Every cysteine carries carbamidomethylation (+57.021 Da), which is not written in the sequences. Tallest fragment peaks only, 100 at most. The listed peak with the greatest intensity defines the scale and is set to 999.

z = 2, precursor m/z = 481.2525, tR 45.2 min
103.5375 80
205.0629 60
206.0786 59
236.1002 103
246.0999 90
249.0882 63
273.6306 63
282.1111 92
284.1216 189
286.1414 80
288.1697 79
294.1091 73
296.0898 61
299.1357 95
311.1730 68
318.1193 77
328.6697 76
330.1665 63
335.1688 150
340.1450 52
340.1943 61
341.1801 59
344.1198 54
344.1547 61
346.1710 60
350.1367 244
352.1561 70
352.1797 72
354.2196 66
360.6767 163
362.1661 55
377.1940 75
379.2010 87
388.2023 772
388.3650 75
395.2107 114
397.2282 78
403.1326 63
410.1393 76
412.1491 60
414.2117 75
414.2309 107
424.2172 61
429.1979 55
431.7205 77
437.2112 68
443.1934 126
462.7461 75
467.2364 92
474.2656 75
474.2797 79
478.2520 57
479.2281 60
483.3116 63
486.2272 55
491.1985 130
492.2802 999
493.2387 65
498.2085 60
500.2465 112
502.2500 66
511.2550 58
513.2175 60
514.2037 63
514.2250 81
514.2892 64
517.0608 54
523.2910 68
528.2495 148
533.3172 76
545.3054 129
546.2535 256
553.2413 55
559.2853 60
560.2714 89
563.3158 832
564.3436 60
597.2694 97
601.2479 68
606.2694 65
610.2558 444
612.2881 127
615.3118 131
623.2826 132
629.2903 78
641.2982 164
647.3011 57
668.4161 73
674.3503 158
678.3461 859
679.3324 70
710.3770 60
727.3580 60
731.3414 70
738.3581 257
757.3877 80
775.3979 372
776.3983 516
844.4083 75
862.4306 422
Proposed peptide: VSPDAPFTK
P(correct): 0.99
Not ruled out: none found
Formula: C44H68N10O14
Monoisotopic mass: 960.4916 Da
Error: -1.2 ppm
Intensity explained: 38%
Cleavages seen: 5 of 8
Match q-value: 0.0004
Taxon: Schizosaccharomyces pombe
Neutral mass: 960.490 Da
Residues the ladder does not order: P6-K9
What each peak is: internal PDA at 284.12 | y7-H2O 2+ at 379.20 | y7 2+ at 388.20 | y8 2+ at 431.72 | y4-H2O at 474.27 | y4 at 492.28 | y5-H2O at 545.31 | y5 at 563.32 | internal PDAPFT at 629.29 | y6 at 678.35 | y7-H2O at 757.39 | y7 at 775.40 | y8 at 862.43

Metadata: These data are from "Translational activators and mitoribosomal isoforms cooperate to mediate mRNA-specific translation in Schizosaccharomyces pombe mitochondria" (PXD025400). In terms of species, the sample is from Schizosaccharomyces pombe 927. The study identifies translational activators (Cbp7, Cbp8) and partners controlling Cytb and Cox1 synthesis in fission yeast mitochondria. cMyc-tagged Cbp7, Mrh5 and Ppr4 were immunoprecipitated from mitochondrial extracts, with an untagged wild type as control, and co-purifying proteins were identified by LC-MS/MS. Experimental condition: material: mitochondria; extract: anti-cMyc immunoprecipitate. Digestion: trypsin. MS instrument: timsTOF Pro.